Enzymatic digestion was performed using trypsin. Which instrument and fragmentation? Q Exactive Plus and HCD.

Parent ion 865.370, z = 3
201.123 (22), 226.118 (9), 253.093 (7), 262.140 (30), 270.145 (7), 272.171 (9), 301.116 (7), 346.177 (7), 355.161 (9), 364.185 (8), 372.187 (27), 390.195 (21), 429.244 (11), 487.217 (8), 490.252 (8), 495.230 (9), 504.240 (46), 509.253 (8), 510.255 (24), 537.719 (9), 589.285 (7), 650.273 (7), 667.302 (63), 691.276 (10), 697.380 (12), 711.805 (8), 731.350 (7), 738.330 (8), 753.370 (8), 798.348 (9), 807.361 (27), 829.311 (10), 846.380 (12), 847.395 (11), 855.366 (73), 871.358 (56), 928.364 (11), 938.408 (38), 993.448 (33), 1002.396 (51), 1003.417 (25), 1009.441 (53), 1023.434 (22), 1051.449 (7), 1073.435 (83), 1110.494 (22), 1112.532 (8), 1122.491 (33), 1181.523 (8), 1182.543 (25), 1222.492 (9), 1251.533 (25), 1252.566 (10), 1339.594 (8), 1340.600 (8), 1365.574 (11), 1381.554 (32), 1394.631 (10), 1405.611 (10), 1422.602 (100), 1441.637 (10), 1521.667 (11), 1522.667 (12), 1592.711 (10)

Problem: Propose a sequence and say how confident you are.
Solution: VTYMVHDFEEGGGVAM(ox)GMYNQDK
Est. probability: 0.90
Alternatives: VTYMVHDFEEGGGVAMGM(ox)YNQDK (prob. 0.10)
The peaks do not settle the modification site.

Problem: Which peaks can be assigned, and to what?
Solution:
201.123  b2
253.093  int. HD
262.140  y2
301.116  int. EGGG
346.177  b3-H2O
364.185  b3
372.187  y3-H2O
390.195  y3
487.217  y4-NH3
495.230  b4
504.240  y4
650.273  y5-NH3
667.302  y5
711.805  b13++
731.350  b6
798.348  y6
846.380  b7
855.366  y7
938.408  y8-CH4SO
993.448  b8
1002.396  y8
1009.441  y9-CH4SO
1073.435  y9
1122.491  b9
1251.533  b10
1365.574  b12
1422.602  b13
1521.667  b14
1522.667  b14 isotope
1592.711  b15

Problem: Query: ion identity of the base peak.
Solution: m/z: 1422.602 | Ion: b13 | Description: the first 13 residues (VTYMVHDFEEGGG), charge 1+

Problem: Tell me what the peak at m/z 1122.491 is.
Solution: The peak at m/z 1122.491 is assigned to b9, which represents the first 9 residues (VTYMVHDFE), charge 1+.